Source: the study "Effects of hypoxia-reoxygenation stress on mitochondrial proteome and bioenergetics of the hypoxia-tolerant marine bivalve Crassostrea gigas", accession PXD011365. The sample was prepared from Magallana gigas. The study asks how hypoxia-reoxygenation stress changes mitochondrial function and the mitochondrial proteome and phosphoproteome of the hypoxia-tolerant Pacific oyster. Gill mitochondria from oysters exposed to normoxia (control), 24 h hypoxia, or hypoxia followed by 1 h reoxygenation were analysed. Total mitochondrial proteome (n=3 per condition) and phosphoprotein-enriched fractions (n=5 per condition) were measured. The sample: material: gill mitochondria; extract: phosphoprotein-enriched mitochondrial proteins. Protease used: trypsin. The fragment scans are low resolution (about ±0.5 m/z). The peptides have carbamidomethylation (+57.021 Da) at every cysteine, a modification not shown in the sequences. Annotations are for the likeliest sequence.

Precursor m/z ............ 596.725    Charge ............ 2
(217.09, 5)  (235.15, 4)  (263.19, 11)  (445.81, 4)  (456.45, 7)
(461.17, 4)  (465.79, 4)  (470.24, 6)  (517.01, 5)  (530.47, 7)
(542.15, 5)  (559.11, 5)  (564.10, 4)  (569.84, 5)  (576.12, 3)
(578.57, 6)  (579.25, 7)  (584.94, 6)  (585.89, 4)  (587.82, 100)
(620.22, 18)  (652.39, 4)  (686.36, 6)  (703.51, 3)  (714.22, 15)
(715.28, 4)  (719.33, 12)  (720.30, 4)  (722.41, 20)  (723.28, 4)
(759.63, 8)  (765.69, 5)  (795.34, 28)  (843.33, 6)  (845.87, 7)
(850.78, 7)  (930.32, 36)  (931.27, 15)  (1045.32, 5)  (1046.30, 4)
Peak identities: 470.24: y3; 714.22: y5; 843.33: y6; 930.32: y7; 465.79: y7^2; 1045.32: y8; 263.19: b2; 723.28: b6; 1046.30: b8; 461.17: b4-H2O; 576.12: b5-H2O; 235.15: a2; 587.82: prec-H2O^2; 715.28: y5 iso1; 931.27: y7 iso1
Putative peptide: FDSEDEYCK (0.99)
Modifications: only the fixed ones
Chemical formula: C50H69N11O21S
Calculated monoisotopic mass: 1191.4390 Da
Intensity explained: 54%
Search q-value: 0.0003
Taxon: Magallana gigas
Precursor neutral mass: 1191.435 Da